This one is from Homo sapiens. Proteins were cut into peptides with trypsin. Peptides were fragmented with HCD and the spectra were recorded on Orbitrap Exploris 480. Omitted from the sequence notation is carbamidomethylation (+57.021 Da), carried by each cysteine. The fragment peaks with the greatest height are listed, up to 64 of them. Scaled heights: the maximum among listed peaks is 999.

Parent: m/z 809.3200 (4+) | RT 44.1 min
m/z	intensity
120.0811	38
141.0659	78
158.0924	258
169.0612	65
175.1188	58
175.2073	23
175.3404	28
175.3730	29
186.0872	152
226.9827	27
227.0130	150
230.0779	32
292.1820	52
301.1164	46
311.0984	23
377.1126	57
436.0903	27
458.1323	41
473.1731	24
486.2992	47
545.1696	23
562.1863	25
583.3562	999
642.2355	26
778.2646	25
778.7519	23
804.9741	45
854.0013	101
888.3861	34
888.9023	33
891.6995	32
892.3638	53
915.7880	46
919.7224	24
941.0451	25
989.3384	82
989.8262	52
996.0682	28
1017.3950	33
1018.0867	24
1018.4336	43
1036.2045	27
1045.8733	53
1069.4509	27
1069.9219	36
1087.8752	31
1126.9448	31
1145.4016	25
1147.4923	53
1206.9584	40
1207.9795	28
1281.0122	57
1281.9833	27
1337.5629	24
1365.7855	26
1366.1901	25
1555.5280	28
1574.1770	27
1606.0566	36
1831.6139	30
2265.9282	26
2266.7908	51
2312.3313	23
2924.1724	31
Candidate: NADNM(ox)LFCDSCDRGFHMECCDPPLTR
Conf.: 99%
Molecular formula: C129H196N40O46S6
Matched intensity: 60%
Bond coverage: 13 of 25
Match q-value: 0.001
Neutral mass: 3233.251 Da
Order not fixed by the main ion series: N1-A2, N4-M5, S10-D12, R13-M17, C19-D21, P23-T25
Interpreted peaks:
120.0811	38	imm F
141.0659	78	unassigned
158.0924	258	a2
169.0612	65	b2-NH3
175.1188	58	y1
175.2073	23	unassigned
175.3404	28	unassigned
175.3730	29	unassigned
186.0872	152	b2
226.9827	27	unassigned
227.0130	150	unassigned
230.0779	32	DN internal
292.1820	52	y5++
301.1164	46	b3
311.0984	23	unassigned
377.1126	57	DNM(ox) internal
436.0903	27	unassigned
458.1323	41	unassigned
473.1731	24	unassigned
486.2992	47	y4
545.1696	23	b5-NH3
562.1863	25	b5
583.3562	999	y5
642.2355	26	unassigned
778.2646	25	unassigned
778.7519	23	unassigned
804.9741	45	y19+++
854.0013	101	y20+++
888.3861	34	y14++
888.9023	33	unassigned
891.6995	32	y21+++
892.3638	53	unassigned
915.7880	46	unassigned
919.7224	24	unassigned
941.0451	25	unassigned
989.3384	82	unassigned
989.8262	52	unassigned
996.0682	28	unassigned
1017.3950	33	y16-NH3++
1018.0867	24	unassigned
1018.4336	43	y8
1036.2045	27	unassigned
1045.8733	53	unassigned
1069.4509	27	y17++
1069.9219	36	unassigned
1087.8752	31	unassigned
1126.9448	31	y18++
1145.4016	25	unassigned
1147.4923	53	y9
1206.9584	40	y19++
1207.9795	28	unassigned
1281.0122	57	unassigned
1281.9833	27	unassigned
1337.5629	24	unassigned
1365.7855	26	unassigned
1366.1901	25	unassigned
1555.5280	28	unassigned
1574.1770	27	unassigned
1606.0566	36	unassigned
1831.6139	30	unassigned
2265.9282	26	unassigned
2266.7908	51	unassigned
2312.3313	23	unassigned
2924.1724	31	unassigned